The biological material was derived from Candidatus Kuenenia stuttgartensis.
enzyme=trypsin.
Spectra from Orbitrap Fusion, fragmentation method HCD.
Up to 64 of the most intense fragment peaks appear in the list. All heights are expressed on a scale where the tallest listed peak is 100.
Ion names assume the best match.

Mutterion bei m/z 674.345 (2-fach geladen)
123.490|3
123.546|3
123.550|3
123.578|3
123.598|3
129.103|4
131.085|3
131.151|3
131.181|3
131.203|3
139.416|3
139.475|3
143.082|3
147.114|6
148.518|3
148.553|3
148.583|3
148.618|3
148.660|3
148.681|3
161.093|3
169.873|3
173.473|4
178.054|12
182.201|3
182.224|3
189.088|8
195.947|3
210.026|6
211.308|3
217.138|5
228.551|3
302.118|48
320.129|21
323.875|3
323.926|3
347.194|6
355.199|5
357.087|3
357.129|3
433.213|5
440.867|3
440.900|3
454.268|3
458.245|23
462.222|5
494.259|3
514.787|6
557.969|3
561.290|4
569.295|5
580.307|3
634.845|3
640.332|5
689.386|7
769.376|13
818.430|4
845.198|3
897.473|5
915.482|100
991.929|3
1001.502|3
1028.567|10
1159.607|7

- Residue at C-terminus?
  Residue: lysine (K).

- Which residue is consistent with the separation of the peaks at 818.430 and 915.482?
  The observed gap, 97.052, agrees with the residue mass of proline (P), 97.053.

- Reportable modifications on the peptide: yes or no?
  No.

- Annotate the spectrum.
  y1 +K = 147.11, y3 +AE = 347.19, y4 +D = 462.22, y5 +V = 561.29, y6 +K = 689.39, y7 +E = 818.43, y8 +P = 915.48, y8++ = 458.25, y9 +L = 1028.57, y9++ = 514.79, y10 +M = 1159.61, y10++ = 580.31, b2 +ST = 189.09, b3 +M = 320.13, b4 +L = 433.21, b9 = 1001.50, y1-H2O = 129.10, y8-H2O = 897.47, b3-H2O = 302.12, a2 = 161.09, PEK internal = 355.20, PEKV internal = 454.27, PEKVD internal = 569.30, PEKVDA internal = 640.33

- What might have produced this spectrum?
  STMLPEKVDAEK
ID confidence: very high, 99%

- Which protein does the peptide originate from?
  Small heat shock protein-like protein (hsp_3, A0A2C9CGA0, Kuenenia stuttgartiensis), residues 108 to 119.

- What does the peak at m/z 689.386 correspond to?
  The signal at m/z 689.386 is annotated y6: the last 6 residues (KVDAEK), charge 1+.

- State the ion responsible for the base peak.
  m/z 915.482 is assigned as y8, that is, the last 8 residues (PEKVDAEK), charge 1+.